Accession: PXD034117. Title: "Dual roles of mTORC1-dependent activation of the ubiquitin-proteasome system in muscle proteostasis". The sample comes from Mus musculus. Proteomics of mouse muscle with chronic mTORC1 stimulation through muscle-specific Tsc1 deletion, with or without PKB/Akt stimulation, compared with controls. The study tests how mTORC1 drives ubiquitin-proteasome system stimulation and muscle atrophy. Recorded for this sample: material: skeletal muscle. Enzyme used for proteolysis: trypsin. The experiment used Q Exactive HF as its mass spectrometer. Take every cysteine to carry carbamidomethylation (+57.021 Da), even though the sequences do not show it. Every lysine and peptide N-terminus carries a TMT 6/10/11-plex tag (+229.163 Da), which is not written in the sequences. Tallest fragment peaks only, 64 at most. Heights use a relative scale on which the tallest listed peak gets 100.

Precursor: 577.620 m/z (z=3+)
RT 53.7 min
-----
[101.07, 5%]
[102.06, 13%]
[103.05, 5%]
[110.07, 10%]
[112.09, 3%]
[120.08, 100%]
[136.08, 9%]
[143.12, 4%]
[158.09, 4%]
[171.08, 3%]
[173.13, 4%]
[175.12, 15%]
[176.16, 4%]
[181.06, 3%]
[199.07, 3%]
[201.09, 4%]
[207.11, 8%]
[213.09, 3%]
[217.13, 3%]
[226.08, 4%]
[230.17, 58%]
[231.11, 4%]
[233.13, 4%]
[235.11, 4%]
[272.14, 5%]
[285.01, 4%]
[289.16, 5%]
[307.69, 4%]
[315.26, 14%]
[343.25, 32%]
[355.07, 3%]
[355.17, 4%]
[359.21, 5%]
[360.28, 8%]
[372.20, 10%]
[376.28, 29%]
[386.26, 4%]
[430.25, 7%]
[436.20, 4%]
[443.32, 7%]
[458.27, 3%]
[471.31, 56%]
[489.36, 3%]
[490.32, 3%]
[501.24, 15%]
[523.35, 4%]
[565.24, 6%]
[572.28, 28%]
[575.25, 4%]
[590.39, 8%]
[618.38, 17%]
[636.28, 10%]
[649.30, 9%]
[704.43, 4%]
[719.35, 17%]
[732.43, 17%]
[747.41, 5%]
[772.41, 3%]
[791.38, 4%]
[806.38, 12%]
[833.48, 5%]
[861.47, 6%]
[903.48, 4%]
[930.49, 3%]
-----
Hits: {"IQFNESFAEM(ox)NR": "almost certain, 99%"}
Elemental formula: C72[13C]4H116N19[15N]O24S | Calculated mass: 1729.8297 Da | Explained intensity: 74% | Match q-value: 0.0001 | From protein: Cytochrome c oxidase subunit 4 isoform 1, mitochondrial (Cox4i1, P19783) | Residues: 84-95 | Protein's organism: Mus musculus | Residues whose order the peaks leave open: S6-F7
Labelled peaks:
- 175.12: y1
- 289.16: y2
- 436.20: y3
- 565.24: y4
- 636.28: y5
- 343.25: b1
- 471.31: b2
- 618.38: b3
- 732.43: b4
- 861.47: b5
- 158.09: y1-NH3
- 272.14: y2-NH3
- 372.20: y3-CH4SO
- 501.24: y4-CH4SO
- 572.28: y5-CH4SO
- 719.35: y6-CH4SO
- 806.38: y7-CH4SO
- 930.49: b6-H2O
- 315.26: a1
- 443.32: a2
- 590.39: a3
- 704.43: a4
- 833.48: a5
- 201.09: internal AE
- 207.11: internal SF-CO
- 235.11: internal SF
- 101.07: imm Q
- 102.06: imm E
- 112.09: imm R-NH3
- 120.08: imm F
- 230.17: tag ion